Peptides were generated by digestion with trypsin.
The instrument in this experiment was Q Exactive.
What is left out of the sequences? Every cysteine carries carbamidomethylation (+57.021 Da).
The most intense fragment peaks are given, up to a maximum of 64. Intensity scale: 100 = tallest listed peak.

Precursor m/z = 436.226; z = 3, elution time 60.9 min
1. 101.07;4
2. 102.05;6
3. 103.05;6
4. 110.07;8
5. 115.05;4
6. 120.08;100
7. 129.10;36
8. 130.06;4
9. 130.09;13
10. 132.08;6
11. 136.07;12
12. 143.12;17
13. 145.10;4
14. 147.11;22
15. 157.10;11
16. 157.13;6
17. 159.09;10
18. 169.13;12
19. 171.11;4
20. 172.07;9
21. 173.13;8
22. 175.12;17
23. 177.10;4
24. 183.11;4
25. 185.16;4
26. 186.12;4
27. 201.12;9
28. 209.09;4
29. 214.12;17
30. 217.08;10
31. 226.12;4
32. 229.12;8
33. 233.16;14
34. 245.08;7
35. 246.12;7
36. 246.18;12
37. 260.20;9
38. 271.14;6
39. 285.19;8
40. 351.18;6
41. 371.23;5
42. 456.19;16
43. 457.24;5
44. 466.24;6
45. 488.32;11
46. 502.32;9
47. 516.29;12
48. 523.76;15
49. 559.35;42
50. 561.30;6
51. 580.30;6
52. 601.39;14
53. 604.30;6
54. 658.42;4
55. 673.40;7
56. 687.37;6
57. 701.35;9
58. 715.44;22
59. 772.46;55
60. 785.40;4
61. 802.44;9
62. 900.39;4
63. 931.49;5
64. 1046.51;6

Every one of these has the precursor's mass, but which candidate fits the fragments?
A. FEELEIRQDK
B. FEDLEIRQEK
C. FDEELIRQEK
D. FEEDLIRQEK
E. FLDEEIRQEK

FLDEEIRQEK, listed as E. Matches (b and y ions) = 2 for A, 4 for B, 3 for C, 3 for D and 8 for E.

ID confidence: confident
Assigned peaks:
m/z 147.11: y1
m/z 673.40: y5
m/z 802.44: y6
m/z 931.49: y7
m/z 466.24: y7^2+
m/z 1046.51: y8
m/z 523.76: y8^2+
m/z 580.30: y9^2+
m/z 129.10: y1-H2O
m/z 130.09: y1-NH3
m/z 457.24: y7-H2O^2+
m/z 233.16: a2
m/z 101.07: immonium Q
m/z 102.05: immonium E
m/z 120.08: immonium F